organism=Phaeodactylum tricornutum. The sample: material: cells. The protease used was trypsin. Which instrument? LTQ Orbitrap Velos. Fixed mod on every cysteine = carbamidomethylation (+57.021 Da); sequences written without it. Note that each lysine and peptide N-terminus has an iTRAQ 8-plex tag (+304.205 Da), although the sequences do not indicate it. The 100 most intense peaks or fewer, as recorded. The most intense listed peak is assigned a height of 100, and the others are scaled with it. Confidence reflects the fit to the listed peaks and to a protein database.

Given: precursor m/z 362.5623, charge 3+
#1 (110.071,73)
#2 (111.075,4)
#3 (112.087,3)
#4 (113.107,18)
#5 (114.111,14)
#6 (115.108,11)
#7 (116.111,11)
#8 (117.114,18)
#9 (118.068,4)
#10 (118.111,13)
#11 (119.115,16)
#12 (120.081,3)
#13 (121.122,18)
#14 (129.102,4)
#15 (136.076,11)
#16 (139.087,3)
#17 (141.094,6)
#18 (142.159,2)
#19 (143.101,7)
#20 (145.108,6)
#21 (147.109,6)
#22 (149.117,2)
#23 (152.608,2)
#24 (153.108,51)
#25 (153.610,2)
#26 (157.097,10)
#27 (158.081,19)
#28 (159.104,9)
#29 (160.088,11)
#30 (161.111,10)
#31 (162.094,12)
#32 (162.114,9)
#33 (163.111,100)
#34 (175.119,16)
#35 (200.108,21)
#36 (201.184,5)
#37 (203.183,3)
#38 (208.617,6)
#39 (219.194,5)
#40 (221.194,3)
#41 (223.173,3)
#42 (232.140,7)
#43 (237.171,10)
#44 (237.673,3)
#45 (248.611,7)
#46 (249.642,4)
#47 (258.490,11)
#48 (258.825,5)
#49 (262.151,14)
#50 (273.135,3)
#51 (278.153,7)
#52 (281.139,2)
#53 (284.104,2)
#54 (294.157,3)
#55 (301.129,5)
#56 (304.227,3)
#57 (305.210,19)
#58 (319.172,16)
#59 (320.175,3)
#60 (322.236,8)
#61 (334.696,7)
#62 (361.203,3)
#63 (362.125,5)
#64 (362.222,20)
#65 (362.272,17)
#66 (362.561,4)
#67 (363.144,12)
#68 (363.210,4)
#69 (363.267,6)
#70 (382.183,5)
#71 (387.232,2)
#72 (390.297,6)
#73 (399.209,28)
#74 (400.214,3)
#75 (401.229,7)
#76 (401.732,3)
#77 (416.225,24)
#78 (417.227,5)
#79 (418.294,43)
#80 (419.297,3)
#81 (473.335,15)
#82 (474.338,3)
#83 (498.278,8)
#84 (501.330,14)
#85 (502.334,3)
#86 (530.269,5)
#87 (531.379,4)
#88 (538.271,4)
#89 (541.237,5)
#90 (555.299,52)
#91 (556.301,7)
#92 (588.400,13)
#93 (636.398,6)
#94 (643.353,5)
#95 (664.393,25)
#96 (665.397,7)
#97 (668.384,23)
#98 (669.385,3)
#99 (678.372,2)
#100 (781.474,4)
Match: ILGVHSR
Posterior probability: 99%
Other candidates: none in contention
Formula: C41[13C]7H84N15[15N]O12
Precursor error: -0.8 ppm
Bond coverage: 6 of 6
Species: Phaeodactylum tricornutum
Measured neutral mass: 1084.665 Da
Stretches of unproven order: none
Fragment annotation:
175.119  y1
262.151  y2
399.209  y3
200.108  y3²⁺
498.278  y4
249.642  y4²⁺
555.299  y5
278.153  y5²⁺
668.384  y6
334.696  y6²⁺
418.294  b1
531.379  b2
588.400  b3
382.183  y3-NH3
538.271  y5-NH3
390.297  a1
362.561  prec³⁺
294.157  internal-GVH
110.071  imm(H)
112.087  imm(R-NH3)
305.210  intact tag
113.107  reporter ion
114.111  reporter ion
115.108  reporter ion
116.111  reporter ion
117.114  reporter ion
118.111  reporter ion
119.115  reporter ion
121.122  reporter ion
111.075  imm(H) iso1
400.214  y3 iso1
419.297  b1 iso1
556.301  y5 iso1
669.385  y6 iso1